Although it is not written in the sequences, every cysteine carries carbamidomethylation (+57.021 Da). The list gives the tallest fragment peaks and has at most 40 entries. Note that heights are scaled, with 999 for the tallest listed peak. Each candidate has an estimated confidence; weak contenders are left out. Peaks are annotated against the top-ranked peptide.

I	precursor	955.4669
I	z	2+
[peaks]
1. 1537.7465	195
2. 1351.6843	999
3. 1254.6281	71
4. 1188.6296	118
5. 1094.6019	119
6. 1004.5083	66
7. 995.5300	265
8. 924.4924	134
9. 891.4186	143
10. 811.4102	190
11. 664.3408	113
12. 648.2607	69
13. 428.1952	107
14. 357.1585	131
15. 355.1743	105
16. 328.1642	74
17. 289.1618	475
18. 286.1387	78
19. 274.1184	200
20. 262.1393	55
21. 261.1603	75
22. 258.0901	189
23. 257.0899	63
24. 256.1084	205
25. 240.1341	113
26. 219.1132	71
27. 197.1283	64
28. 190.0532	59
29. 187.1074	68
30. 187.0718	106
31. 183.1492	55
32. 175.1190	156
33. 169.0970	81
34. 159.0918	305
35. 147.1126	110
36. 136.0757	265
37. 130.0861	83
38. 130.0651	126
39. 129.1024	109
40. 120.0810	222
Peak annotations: y1 +R = 175.1190, y2 +N = 289.1618, y5 +FLD = 664.3408, y6 +F = 811.4102, y7 +L = 924.4924, y8 +A = 995.5300, y9 +V = 1094.6019, y10 +C = 1254.6281, y11 +P = 1351.6843, y13 +GE = 1537.7465, b2 +WS = 274.1184, b2-H2O = 256.1084, b3-H2O = 355.1743, internal SV-H2O = 169.0970, internal GE = 187.0718, internal SV = 187.1074, internal PC = 258.0901, internal LF = 261.1603, internal VGE = 286.1387, internal PCV = 357.1585, internal PCVA = 428.1952, F immonium = 120.0810, W immonium = 159.0918
Candidates:
- WSVGEPCVALFFLDNR (near certain, 99%)
PTMs: only the fixed ones | Chemical formula: C88H128N22O24S | Monoisotopic mass: 1908.9193 Da | Cleavages seen: 11 of 15 | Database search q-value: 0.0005 | Measured neutral mass: 1908.919 Da

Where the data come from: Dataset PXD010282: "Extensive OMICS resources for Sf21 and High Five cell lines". Organisms in this study: Spodoptera frugiperda and Trichoplusia ni. Experimental condition: strain: Sf21; material: cells; extract: tryptic peptides, high pH reversed-phase prefractionated; method: MaxQuant Andromeda peak list, HCD FTMS. The proteins were cleaved with trypsin. The peak lists were processed by MaxQuant, which moves fragments of known charge to their 1+ m/z.